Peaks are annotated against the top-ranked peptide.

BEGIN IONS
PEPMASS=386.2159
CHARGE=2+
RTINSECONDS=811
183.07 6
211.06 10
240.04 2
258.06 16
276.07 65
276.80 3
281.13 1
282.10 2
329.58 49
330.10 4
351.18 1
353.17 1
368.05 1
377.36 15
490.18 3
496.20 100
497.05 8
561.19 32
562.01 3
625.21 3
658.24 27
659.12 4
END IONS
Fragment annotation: y2 +EK (276.07) | y4 +VD (490.18) | y5 +A (561.19) | y6 +P (658.24) | y6²⁺ (329.58) | b2 +LP (211.06) | b3 +A (282.10) | b5 +VD (496.20) | b6 +E (625.21) | y2-H2O (258.06) | a2 (183.07) | precursor-H2O²⁺ (377.36) | b5+i (497.05) | y5+i (562.01) | y6+i (659.12)
Top candidate: LPAVDEK (0.99)
Molecular formula: C34H58N8O12 | Share of listed intensity explained: 96% | Protein: Apolipoprotein C-II (APOC2, P02655) | Protein positions: 64-70 | Observed mass: 770.417 Da | Termini: one end was not made by the enzyme | Order not shown by the fragments: V4-D5

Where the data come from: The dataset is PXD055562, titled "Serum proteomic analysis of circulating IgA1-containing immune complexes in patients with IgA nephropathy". Sampled organism(s): Homo sapiens. The proteins had been digested by trypsin. The instrument was LTQ Orbitrap Velos. Expect fragment mass errors of up to 0.5 m/z.